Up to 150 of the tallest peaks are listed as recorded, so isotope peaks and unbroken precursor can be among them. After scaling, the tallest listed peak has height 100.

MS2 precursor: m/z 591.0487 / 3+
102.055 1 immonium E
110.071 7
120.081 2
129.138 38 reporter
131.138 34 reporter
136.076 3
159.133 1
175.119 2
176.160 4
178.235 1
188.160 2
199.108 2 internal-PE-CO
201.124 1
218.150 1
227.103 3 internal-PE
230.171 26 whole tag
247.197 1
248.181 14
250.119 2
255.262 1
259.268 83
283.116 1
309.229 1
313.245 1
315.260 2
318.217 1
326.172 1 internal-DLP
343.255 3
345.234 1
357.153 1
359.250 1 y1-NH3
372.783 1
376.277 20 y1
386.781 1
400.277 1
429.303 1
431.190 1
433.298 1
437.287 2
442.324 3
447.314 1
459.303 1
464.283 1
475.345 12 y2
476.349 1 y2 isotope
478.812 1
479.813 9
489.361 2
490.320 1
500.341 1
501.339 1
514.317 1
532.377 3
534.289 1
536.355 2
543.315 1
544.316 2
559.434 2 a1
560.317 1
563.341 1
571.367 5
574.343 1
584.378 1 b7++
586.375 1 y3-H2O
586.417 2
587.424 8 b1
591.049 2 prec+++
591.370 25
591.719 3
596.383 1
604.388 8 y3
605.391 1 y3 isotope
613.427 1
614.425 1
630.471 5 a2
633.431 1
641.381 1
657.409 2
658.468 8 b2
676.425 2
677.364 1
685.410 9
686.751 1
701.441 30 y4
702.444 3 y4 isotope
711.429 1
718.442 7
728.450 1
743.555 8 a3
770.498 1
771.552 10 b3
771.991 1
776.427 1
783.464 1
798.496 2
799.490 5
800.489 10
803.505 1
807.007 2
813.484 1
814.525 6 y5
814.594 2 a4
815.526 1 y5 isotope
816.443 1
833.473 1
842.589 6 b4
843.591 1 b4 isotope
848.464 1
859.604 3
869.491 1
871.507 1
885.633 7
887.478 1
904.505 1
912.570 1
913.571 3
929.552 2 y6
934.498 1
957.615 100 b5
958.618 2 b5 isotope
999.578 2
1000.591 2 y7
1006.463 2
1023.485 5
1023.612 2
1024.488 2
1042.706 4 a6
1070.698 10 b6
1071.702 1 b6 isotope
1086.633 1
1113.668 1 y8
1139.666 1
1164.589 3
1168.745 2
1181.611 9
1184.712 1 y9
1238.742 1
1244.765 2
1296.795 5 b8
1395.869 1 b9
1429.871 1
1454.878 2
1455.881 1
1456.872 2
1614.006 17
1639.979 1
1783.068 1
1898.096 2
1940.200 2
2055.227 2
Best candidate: (+229.16)-K(+229.16)ALADLPEVK(+229.16) 99%
Monoisotopic mass: 1770.1224 Da
Precursor error: +1.1 ppm
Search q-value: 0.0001
Species: Bacillus subtilis
Residues the ladder does not order: none

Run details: The specimen is from Bacillus subtilis PY79. The sample: strain: PY79; material: mature spores; extract: high pH reversed-phase peptide fraction; fraction: 5. Enzymatic digestion was performed using trypsin. The spectra were recorded on Orbitrap Fusion.